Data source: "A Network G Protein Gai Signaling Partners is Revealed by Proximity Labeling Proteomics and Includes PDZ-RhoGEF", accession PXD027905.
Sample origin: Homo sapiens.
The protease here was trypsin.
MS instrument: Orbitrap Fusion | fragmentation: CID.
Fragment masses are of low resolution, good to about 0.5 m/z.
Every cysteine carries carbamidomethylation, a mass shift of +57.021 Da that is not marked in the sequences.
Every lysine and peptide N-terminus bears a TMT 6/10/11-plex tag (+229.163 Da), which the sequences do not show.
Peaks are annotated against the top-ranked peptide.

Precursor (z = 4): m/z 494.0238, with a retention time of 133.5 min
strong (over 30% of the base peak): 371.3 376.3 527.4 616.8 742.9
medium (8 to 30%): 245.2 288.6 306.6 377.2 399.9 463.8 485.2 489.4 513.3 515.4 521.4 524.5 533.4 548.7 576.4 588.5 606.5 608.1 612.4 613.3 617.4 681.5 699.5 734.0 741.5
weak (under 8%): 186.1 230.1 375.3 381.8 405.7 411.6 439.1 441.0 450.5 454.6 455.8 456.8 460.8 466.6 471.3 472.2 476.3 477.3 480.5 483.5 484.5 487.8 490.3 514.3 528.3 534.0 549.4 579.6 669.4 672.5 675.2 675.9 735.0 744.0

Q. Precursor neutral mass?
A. Multiplying (m/z − 1.00728) by 4 gives a neutral mass of 1972.066 Da.

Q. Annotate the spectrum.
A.
y1 +K 376.3
y2 +L 489.4
y2²⁺ 245.2
y3 +S 576.4
y3²⁺ 288.6
y7²⁺ 524.5
y8²⁺ +Q 588.5
y9²⁺ +G 616.8
y10²⁺ +E 681.5
b3 +APD 513.3
b4 +V 612.4
b5 +E 741.5
b5²⁺ 371.3
b7²⁺ +GQ 463.8
b9²⁺ +GL 548.7
b10²⁺ +D 606.5
b11²⁺ +W 699.5
b12²⁺ +S 742.9
y2-H2O 471.3
y7-H2O²⁺ 515.4
b12-H2O²⁺ 734.0
a3 485.2
y1+i 377.2
y2+i 490.3
b3+i 514.3
b4+i 613.3

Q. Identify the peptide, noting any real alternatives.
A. APDVEGQGLDWSLK (prob. 99%)

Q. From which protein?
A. Neuroblast differentiation-associated protein AHNAK (AHNAK, Q09666), residues 1112 to 1125.

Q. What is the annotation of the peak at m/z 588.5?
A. Assignment for m/z 588.5: y8²⁺, i.e. the last 8 residues (QGLDWSLK), charge 2+.

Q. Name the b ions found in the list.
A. b3, b4, b5, b7, b9, b10, b11 and b12.